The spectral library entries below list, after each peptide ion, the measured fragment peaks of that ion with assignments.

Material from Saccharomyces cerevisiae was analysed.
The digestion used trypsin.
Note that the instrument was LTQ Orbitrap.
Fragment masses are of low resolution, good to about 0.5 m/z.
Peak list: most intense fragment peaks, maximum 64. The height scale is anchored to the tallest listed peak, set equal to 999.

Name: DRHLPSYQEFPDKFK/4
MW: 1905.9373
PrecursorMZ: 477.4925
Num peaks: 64
261.92 46
308.99 82
317.88 155 y5++
354.11 61
376.30 38
391.22 410 b3-H2O or y6++
391.97 234
404.40 45
405.19 53
406.44 96
409.19 258 b3
410.13 87 b3 iso1
422.34 39 y3
424.49 36
426.49 38
433.12 50
435.43 52
440.85 61
441.67 128
442.32 47
443.72 40
444.50 56
446.75 70
447.95 119
448.86 96
452.78 110
453.73 128
454.62 102
455.35 84
456.34 71
457.61 44
459.21 352
460.15 172
462.58 360 y11+++
463.22 685
464.68 74
465.42 57
466.11 95
467.08 35
468.27 200
469.06 160
499.50 207 b8++
500.63 79
522.41 310 b4
523.35 119 b4 iso1
549.95 60
555.04 237
556.08 73
563.80 999 b9++
564.56 820
582.02 34
593.73 38
601.68 37
605.34 56
606.42 42
616.51 48
634.37 456 y5
635.48 237 y5 iso1
637.61 183 b10++
644.97 50 y10++
684.57 52
693.61 625 y11++
694.50 107
743.63 71
Confidence: secure, 99%

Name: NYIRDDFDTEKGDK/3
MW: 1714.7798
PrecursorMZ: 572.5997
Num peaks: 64
250.20 169 a2
319.24 86 y3
339.25 367 y6++
425.05 77
429.36 74 y4-H2O
447.43 104 y4
461.09 295
470.26 814 y8++
470.96 211
498.86 107
508.57 140
515.02 151
527.84 192 y9++
532.30 69
535.01 105 y13+++
538.09 442
540.27 97
544.24 94
545.96 145
547.08 79
551.87 834
553.31 155
554.44 280
555.42 112
557.96 423
559.39 113 y5-NH3
560.33 699
561.28 998
563.26 303
564.04 93
589.11 94
609.43 112
626.51 90 b10-H2O++
648.43 83
649.17 80
654.59 85
662.51 107 b5
663.45 186 y11++
677.47 132 y6
708.06 96
710.83 489
711.59 174
719.92 999 y12++
720.54 290
728.04 97 b12++
756.72 133
757.68 396
760.39 126 b6-NH3
762.47 214
771.56 656
772.69 131
776.41 89
777.37 872 b6
778.55 115 b6 iso1
785.65 992 b13++
792.48 264 y7
793.69 94
794.59 302
800.98 291
801.80 90
806.26 104
924.59 85 b7
953.48 156
1039.56 208 b8
Confidence: secure, 99%

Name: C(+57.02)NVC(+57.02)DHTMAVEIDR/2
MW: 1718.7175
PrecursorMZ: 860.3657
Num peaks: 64
374.24 42 b3
403.24 53 y3
532.41 137 y4
533.51 36 y4 iso1
631.46 102 y5
632.39 43
649.28 31 b5
665.23 28
674.06 60 y11++
702.51 133 y6
714.58 46
723.62 94 y12++
769.53 35
770.43 47
780.47 27 y13++
786.30 100 b6
788.51 64
806.43 28
815.18 80
829.64 47
833.36 160 y7
834.31 79 y7 iso1
837.57 33
842.27 256
843.09 999
844.30 195
846.49 142
851.32 190 p-H2O++
852.03 402
870.38 27 b7-NH3
887.38 31 b7
932.64 33
934.37 148 y8
935.41 61 y8 iso1
968.48 47
969.57 28
1000.41 27 b8-H2O
1001.30 34 b8-NH3
1018.30 45 b8
1053.52 28 y9-H2O
1071.59 221 y9
1072.63 105 y9 iso1
1089.34 62 b9
1170.45 31 b10-H2O
1171.37 66 b10-NH3
1172.54 38 b10-NH3 iso1
1186.45 93 y10
1187.49 59 y10 iso1
1188.48 103 b10
1189.50 52 b10 iso1
1234.57 29
1300.53 47 b11-NH3
1301.51 27 b11-NH3 iso1
1317.55 60 b11
1318.58 26 b11 iso1
1346.66 116 y11
1347.68 49 y11 iso1
1413.48 26 b12-NH3
1430.55 28 b12
1527.46 30
1528.46 63
1529.63 48
1545.52 87 b13
1546.67 34 b13 iso1
Confidence: secure, 99%

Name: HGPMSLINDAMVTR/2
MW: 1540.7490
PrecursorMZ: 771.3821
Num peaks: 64
357.19 69
384.31 101
435.18 67
506.46 57 y4
577.44 535 y5
578.43 159 y5 iso1
582.44 86
605.40 67 b6-H2O
613.33 63
623.50 77 b6
648.10 162
670.45 134
674.69 113 y12++
688.55 377
692.45 82 y6
693.66 96
703.18 187 y13++
728.64 98
729.62 57
736.29 182
737.45 57
749.41 120
750.17 223
753.68 297
754.54 256
755.42 82
762.28 999 p-H2O++
763.20 684
806.51 332 y7
807.43 200 y7 iso1
855.57 820
876.49 64
919.51 376 y8
920.49 171 y8 iso1
964.88 101
965.57 302 b9
966.56 130 b9 iso1
987.71 55
1011.70 155
1027.84 58
1028.66 131
1029.76 118
1032.80 186 y9
1033.79 80 y9 iso1
1036.61 69 b10
1053.83 56
1119.79 197 y10
1120.73 152 y10 iso1
1143.89 74
1157.72 425
1158.73 222
1159.86 80
1174.71 79
1202.68 71
1242.78 58
1250.78 58 y11
1251.67 58
1256.76 58
1266.85 59 b12
1347.79 436 y12
1348.80 303 y12 iso1
1349.90 70
1404.85 160 y13
1405.90 143 y13 iso1
Confidence: secure, 99%